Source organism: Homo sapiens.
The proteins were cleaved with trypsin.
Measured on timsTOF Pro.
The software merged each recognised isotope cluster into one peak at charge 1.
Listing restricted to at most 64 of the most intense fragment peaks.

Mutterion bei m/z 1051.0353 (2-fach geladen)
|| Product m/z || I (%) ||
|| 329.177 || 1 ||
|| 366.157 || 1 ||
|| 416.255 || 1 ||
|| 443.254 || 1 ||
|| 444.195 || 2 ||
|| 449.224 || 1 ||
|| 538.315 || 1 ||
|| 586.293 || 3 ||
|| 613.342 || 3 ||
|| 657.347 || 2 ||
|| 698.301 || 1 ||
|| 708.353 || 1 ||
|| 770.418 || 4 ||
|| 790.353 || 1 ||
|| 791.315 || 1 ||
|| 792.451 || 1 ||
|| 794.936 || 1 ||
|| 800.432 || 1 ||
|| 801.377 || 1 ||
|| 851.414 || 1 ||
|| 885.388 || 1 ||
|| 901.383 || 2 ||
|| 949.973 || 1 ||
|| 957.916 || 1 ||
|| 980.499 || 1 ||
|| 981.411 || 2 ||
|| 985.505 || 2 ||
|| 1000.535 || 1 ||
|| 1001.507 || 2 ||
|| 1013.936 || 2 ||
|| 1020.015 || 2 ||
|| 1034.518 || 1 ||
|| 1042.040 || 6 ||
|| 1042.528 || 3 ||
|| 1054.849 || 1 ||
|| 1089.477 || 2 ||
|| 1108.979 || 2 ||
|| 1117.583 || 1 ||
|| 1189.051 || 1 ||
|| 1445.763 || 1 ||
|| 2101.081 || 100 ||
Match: KEAAWAITNATSGGTPEQIR, probability 90%
PTMs: none
Monoisotopic mass: 2100.0600 Da
Mass error: -1.9 ppm
Share of listed intensity explained: 15%
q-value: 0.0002
Precursor neutral mass: 2100.056 Da
Matched peaks:
| m/z | ion |
|---|---|
| 329.177 | b3 |
| 416.255 | y3 |
| 586.293 | b5 |
| 657.347 | b6 |
| 770.418 | b7 |
| 800.432 | y7 |
| 851.414 | y16^2 |
| 985.505 | b9 |
| 1042.040 | precursor-H2O^2 |
| 1042.528 | precursor-NH3^2 |